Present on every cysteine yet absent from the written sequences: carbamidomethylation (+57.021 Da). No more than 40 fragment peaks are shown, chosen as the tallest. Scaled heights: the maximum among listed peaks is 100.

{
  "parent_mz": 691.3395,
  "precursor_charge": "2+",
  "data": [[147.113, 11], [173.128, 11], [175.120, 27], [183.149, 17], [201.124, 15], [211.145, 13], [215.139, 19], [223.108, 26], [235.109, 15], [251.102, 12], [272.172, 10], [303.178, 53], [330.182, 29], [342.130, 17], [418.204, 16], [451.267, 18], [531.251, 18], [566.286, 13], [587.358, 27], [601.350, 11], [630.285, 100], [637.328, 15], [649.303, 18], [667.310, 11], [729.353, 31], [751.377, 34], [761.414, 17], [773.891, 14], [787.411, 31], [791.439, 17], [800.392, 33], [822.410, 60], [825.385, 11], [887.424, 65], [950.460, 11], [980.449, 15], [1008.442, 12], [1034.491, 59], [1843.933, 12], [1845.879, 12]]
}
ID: FSIFSAVPDDQR [99%]
Elemental formula: C62H92N16O20
Mass error: -2.1 ppm
Bond coverage: 9 of 11
Organism: Sordaria macrospora
Precursor neutral mass: 1380.664 Da
Assigned peaks: 630.285 y5, 887.424 y8, 1034.491 y9, 303.178 y2, 800.392 y7, 729.353 y6, 330.182 b3-H2O, 175.120 y1, 418.204 y3, 201.124 internal SI, 235.109 b2, 173.128 internal SI-CO

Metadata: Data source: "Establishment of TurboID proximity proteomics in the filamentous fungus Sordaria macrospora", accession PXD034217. Derived from Sordaria macrospora. Mycelium ground in liquid nitrogen, lysed, SDS-denatured; biotinylated proteins enriched on Strep-Tactin Sepharose, short SDS-PAGE, in-gel trypsin digest, C18 StageTips; nanoLC C18 50 cm, Q Exactive HF, HCD, label-free quantification (MaxQuant). The sample: material: mycelium; medium: Sordaria Westergaard's medium with 50 nM biotin and 40 mg/L arginine; time: 4 days growth; treatment: biotin boost 10 µM, 30 min; extract: biotin affinity purification (Strep-Tactin). Digest: trypsin. Mass spectrometer: Q Exactive HF. The peak lists were processed by MaxQuant, which moves fragments of known charge to their 1+ m/z.